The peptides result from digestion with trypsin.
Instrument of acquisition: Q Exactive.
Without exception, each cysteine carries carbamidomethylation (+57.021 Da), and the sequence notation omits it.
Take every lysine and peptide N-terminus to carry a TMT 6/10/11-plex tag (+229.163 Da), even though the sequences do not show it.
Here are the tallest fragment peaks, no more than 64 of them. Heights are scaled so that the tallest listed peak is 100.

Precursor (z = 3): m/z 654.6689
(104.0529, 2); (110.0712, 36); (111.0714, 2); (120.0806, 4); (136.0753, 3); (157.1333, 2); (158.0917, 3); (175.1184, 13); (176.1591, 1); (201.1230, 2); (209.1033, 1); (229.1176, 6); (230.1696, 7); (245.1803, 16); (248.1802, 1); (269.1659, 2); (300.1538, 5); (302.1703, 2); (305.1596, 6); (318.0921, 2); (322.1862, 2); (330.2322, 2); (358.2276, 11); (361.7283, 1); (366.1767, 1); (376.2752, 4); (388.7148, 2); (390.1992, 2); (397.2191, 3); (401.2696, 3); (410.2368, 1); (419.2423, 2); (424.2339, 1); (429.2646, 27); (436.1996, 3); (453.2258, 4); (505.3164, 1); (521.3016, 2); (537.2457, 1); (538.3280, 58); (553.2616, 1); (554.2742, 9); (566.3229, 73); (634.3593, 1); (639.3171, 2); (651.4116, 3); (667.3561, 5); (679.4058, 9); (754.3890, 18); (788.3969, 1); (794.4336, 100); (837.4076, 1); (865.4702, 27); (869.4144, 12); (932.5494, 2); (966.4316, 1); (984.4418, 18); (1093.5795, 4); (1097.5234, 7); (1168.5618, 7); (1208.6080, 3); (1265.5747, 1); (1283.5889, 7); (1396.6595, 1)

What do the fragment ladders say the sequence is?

The neutral mass of the precursor (m/z 654.6689, 3+) is 1960.985 Da.

Series: y; read from: C-terminus; start: water plus a proton (19.018):
y1 175.1184: +156.1006 = R
y2 322.1862: +147.0678 = F
y3 453.2258: +131.0396 = M
y4 554.2742: +101.0484 = T
y5 667.3561: +113.0819 = L/I
y6 754.3890: +87.0329 = S
y7 869.4144: +115.0254 = D
y8 984.4418: +115.0274 = D
y9 1097.5234: +113.0816 = L/I
y10 1168.5618: +71.0384 = A
y11 1283.5889: +115.0271 = D
Step from the last y ion to MH+: 678.40 = a gap of unknown composition

The b ladder begins at 1.007 (a proton) and is read from the N-terminus:
b1 358.2276: +357.2203 = Q with the terminal +229.16
b2 429.2646: +71.0370 = A
b3 566.3229: +137.0583 = H
b4 679.4058: +113.0829 = L/I
b5 794.4336: +115.0278 = D
b6 865.4702: +71.0366 = A
b8 1093.5795: +228.1093 = tentatively D + L/I, or E + V, or M + P, order unknown
b9 1208.6080: +115.0285 = D

The peptide comes out as QAHLDALDDSLTMFR, calculated mass 1960.988 Da. The steps do not tell L from I, so the letters chosen there are not shown by the ladders.

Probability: 0.99
Marked peaks:
mz,ion
104.0529,imm. M
110.0712,imm. H
120.0806,imm. F
158.0917,y_1-NH3+
175.1184,y_1+
201.1230,SL internal
209.1033,AH internal
229.1176,LD internal
230.1696,tag ion
300.1538,LDA internal
302.1703,SLT internal
305.1596,y_2-NH3+
318.0921,DDS internal
322.1862,y_2+
330.2322,a_1+
358.2276,b_1+
366.1767,HLD internal
388.7148,b_5-H2O++
401.2696,a_2+
424.2339,b_6-H2O++
429.2646,b_2+
436.1996,y_3-NH3+
453.2258,y_3+
537.2457,y_4-NH3+
538.3280,a_3+
554.2742,y_4+
566.3229,b_3+
639.3171,b_10-H2O++
651.4116,a_4+
667.3561,y_5+
679.4058,b_4+
754.3890,y_6+
794.4336,b_5+
865.4702,b_6+
869.4144,y_7+
966.4316,y_8-H2O+
984.4418,y_8+
1093.5795,b_8+
1097.5234,y_9+
1168.5618,y_10+
1208.6080,b_9+
1265.5747,y_11-H2O+
1283.5889,y_11+